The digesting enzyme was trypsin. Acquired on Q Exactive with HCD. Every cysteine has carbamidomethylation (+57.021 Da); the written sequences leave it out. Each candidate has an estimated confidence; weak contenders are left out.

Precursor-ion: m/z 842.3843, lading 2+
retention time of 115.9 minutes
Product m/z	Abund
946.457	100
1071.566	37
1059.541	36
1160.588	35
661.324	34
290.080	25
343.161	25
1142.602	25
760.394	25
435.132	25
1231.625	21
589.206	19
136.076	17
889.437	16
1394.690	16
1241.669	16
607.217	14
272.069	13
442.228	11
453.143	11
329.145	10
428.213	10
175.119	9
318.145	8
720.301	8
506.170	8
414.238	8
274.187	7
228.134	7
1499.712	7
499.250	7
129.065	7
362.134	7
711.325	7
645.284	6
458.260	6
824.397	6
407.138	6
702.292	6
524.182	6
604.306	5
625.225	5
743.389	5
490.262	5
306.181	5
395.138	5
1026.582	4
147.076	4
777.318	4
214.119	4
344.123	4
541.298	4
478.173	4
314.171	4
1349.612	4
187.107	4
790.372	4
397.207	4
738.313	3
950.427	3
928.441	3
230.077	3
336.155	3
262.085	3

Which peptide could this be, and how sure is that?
{"ECYATLGEVGNSEVR": "99%"}

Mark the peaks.
136.076 imm Y; 175.119 y1; 262.085 a2; 272.069 b2-H2O; 274.187 y2; 290.080 b2; 318.145 YAT-H2O internal; 336.155 YAT internal; 343.161 GEVG internal; 395.138 CYA internal; 435.132 b3-H2O; 453.143 b3; 490.262 y4; 506.170 b4-H2O; 524.182 b4; 604.306 y5; 607.217 b5-H2O; 625.225 b5; 661.324 y6; 720.301 b6-H2O; 738.313 b6; 760.394 y7; 777.318 b7-H2O; 889.437 y8; 928.441 y9-H2O; 946.457 y9; 1059.541 y10; 1160.588 y11; 1231.625 y12; 1394.690 y13

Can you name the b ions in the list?
b2, b3, b4, b5 and b6.